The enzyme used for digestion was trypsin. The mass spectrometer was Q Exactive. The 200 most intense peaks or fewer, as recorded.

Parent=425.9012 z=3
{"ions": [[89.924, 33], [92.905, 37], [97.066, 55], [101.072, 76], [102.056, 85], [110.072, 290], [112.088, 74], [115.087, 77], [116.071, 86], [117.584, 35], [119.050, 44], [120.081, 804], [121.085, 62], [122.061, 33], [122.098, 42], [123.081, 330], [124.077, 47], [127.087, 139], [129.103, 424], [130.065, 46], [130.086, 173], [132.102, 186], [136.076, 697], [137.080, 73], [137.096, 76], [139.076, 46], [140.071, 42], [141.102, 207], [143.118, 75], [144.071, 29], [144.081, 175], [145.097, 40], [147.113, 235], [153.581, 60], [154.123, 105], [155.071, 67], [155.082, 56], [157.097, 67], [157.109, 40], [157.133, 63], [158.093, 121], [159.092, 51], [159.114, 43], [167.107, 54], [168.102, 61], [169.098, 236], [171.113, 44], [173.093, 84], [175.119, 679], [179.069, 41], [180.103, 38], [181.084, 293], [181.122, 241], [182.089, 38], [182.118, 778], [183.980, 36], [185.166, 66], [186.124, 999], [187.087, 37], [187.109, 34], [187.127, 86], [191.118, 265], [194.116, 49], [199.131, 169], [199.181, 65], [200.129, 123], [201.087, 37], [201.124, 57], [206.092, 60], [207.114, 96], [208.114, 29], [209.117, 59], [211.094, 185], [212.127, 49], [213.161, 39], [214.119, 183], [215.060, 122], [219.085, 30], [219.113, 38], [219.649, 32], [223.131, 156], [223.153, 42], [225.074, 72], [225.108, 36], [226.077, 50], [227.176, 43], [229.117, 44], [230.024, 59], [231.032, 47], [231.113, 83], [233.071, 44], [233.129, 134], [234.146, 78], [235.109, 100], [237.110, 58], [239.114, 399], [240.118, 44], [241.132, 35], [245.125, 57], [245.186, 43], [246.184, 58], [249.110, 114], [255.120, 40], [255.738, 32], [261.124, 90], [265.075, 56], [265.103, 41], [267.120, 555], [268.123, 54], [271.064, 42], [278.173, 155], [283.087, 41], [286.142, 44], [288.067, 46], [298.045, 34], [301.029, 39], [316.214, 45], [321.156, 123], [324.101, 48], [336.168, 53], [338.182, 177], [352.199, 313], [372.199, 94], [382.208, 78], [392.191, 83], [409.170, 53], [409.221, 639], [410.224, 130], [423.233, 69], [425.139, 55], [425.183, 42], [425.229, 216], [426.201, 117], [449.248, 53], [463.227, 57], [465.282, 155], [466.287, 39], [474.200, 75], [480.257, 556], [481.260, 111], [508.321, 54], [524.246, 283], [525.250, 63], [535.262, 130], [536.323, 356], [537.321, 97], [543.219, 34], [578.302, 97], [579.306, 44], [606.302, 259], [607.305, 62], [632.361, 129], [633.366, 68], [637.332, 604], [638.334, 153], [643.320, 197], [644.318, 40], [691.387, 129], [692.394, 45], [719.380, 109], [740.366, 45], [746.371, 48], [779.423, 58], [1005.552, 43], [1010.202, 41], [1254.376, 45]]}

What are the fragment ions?
y1 +R (175.12) | y2 +Y (338.18) | y3 +A (409.22) | y4 +A (480.26) | y5 +Y (643.32) | y6 +P (740.37) | b2 +TH (239.11) | b3 +I (352.20) | b4 +L (465.28) | b5 +A (536.32) | y1-18 (157.11) | y1-17 (158.09) | y2-17 (321.16) | y3-17 (392.19) | y4-17 (463.23) | a5 (508.32) | Imm-H (110.07) | Imm-R-17 (112.09) | Imm-Y (136.08) | Imm-Y M+1 (137.08) | b2 M+1 (240.12) | y3 M+1 (410.22) | b4 M+1 (466.29) | y4 M+1 (481.26) | y5 M+1 (644.32)

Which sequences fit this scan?
1. THILAPYAAYR (firm)

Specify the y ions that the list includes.
y1, y2, y3, y4, y5 and y6.

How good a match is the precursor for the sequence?
The calculated value is m/z 425.8997, and the resulting error is +3.6 ppm.